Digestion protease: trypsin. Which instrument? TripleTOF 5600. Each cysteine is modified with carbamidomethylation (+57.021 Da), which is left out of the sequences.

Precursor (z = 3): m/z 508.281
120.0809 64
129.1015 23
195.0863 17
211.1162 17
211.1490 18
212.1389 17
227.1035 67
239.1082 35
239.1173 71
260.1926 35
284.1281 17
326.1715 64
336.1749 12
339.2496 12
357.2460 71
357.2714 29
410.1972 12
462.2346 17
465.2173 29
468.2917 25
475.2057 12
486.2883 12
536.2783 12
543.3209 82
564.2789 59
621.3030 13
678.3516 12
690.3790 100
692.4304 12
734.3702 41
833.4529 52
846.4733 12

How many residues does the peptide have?
14 residues.

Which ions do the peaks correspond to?
690.3790: y6 | 543.3209: y5 | 239.1173: b2 | 357.2460: y3 | 227.1035: int(PE) | 120.0809: imm(F) | 326.1715: int(PEV) | 564.2789: b5 | 833.4529: b8 | 734.3702: b7 | 260.1926: y2 | 465.2173: b4 | 129.1015: y1-H2O | 211.1162: a2 | 486.2883: y4 | 846.4733: y8

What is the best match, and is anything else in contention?
THPEVIGVFGEPLK
Certainty: almost certain, 99%